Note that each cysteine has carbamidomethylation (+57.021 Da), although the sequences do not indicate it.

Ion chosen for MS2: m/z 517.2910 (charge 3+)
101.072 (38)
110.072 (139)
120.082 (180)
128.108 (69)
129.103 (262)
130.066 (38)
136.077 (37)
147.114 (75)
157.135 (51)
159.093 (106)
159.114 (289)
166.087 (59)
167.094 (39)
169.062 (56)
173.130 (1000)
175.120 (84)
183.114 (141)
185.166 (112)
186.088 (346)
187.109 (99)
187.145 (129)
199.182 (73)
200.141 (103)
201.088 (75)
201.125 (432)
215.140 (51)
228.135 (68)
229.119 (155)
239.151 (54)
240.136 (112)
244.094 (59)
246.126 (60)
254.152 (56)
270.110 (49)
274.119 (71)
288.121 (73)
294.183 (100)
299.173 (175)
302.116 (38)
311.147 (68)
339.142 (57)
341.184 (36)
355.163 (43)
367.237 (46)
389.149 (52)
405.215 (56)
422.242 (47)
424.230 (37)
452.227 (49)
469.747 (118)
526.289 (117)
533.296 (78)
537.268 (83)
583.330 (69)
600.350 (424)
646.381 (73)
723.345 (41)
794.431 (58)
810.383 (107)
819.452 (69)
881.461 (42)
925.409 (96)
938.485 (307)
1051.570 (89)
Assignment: SIANLIGSGHPTLNR, 99%
Theoretical neutral mass: 1548.8372 Da
Mass error: +9.0 ppm
Matched intensity: 53%
Cleavages seen: 7 of 14
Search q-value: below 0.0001
Protein: Trans-hexaprenyltranstransferase (CAALFM_CR00570WA, A0A1D8PRR4)
Residues: 64-78
Order taken from the database: S1-I2, A3-L5, G9-H10, P11-N14
Explained peaks: {"imm H": 110.072, "a2": 173.130, "y1": 175.120, "b2-H2O": 183.114, "AN internal": 186.088, "TL-CO internal": 187.145, "NL-CO internal": 200.141, "b2": 201.125, "TL internal": 215.140, "NL internal": 228.135, "b3-H2O": 254.152, "IAN internal": 299.173, "GSGH internal": 339.142, "y9 2+": 469.747, "y10 2+": 526.289, "y5": 600.350, "y7": 794.431, "y8": 881.461, "y9": 938.485, "y10": 1051.570}

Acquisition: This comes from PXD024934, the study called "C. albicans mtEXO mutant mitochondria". This sample is of Candida albicans origin. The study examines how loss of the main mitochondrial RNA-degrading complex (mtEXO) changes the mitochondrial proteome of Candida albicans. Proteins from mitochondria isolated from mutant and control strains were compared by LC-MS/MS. Isolated mitochondria; filter-aided sample preparation with trypsin digestion on 30 kDa spin filters; LC-MS/MS on an LTQ Orbitrap Elite. Conditions of this sample: material: isolated mitochondria; extract: FASP trypsin digest. Digest: trypsin. MS instrument: LTQ Orbitrap Elite | fragmentation: HCD.